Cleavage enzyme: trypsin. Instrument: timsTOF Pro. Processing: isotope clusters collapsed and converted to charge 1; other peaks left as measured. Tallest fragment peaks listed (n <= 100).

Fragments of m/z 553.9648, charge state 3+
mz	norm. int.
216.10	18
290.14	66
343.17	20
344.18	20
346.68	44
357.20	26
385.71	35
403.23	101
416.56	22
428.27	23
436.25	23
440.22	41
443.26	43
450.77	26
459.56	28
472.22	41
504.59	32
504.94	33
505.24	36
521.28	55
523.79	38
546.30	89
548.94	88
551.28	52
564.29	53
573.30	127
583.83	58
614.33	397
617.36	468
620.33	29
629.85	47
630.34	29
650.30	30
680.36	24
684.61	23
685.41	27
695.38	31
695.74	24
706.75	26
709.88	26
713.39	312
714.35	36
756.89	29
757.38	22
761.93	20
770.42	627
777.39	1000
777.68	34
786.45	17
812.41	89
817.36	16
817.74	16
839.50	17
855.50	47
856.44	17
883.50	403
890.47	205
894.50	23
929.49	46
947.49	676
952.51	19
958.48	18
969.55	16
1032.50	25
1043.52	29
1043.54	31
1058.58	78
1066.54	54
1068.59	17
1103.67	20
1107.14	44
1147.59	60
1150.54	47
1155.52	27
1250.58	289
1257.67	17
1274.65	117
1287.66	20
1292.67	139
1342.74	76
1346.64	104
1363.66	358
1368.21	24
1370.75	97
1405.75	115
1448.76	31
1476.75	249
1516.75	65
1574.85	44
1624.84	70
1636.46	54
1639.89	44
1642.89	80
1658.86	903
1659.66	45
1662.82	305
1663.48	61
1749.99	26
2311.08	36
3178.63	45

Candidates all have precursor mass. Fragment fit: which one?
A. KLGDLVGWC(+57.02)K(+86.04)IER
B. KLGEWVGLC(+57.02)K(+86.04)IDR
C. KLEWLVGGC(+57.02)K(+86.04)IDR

Option B. b and y ions that find a matching peak: 0 for A, 16 for B and 8 for C.

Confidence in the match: good
Annotation:
290.14 y(2)
357.20 b(6)²⁺
385.71 b(7)²⁺
403.23 y(3)
472.22 GEWV internal
523.79 y(8)²⁺
614.33 b(5)
617.36 y(4)
620.33 b(10)-H2O²⁺
695.38 b(6)-H2O
713.39 b(6)
757.38 y(12)-H2O²⁺
770.42 b(7)
777.39 y(5)
883.50 b(8)
890.47 y(6)
929.49 y(7)-H2O
947.49 y(7)
1043.54 b(9)
1257.67 b(10)
1342.74 a(11)
1370.75 b(11)